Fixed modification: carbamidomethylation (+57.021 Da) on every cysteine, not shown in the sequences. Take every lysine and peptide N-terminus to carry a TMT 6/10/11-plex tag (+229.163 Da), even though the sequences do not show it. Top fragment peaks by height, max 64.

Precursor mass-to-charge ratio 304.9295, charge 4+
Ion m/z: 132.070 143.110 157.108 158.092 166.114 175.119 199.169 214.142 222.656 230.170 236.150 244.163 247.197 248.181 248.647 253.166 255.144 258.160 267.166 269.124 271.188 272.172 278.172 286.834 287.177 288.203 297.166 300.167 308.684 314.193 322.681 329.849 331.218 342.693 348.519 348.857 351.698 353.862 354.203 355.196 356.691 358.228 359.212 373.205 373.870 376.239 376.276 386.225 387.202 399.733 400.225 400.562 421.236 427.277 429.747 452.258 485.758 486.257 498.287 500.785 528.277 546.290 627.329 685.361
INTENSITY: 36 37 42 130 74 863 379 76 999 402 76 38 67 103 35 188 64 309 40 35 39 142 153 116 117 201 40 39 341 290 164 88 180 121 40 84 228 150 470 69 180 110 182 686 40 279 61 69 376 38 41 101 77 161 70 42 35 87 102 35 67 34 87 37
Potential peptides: {"EREELRR": "very likely, 95%"}
Precursor error: +0.2 ppm; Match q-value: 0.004; Neutral mass: 1215.689 Da; Residues whose order the peaks leave open: none
Annotation: 157.108 [y1-H2O], 158.092 [y1-NH3], 166.114 [y2++], 175.119 [y1], 214.142 [y3-NH3++], 222.656 [y3++], 230.170 [whole tag], 258.160 [b2++], 278.172 [y4-H2O++], 286.834 [y6+++], 287.177 [y4++], 314.193 [y2-NH3], 322.681 [b3++], 331.218 [y2], 342.693 [y5-H2O++], 351.698 [y5++], 359.212 [b1], 387.202 [b4++], 421.236 [y6-NH3++], 427.277 [y3-NH3], 429.747 [y6++], 498.287 [b2-NH3], 528.277 [int REEL], 627.329 [b3-NH3], 685.361 [y5-NH3]

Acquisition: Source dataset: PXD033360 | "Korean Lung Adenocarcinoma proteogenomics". Sample species: Homo sapiens. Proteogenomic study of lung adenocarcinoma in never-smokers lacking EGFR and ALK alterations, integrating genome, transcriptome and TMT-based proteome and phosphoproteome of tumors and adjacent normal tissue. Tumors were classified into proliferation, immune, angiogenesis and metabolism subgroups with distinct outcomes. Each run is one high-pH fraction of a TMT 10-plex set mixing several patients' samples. Protease: trypsin. Data were collected with HCD fragmentation on Q Exactive.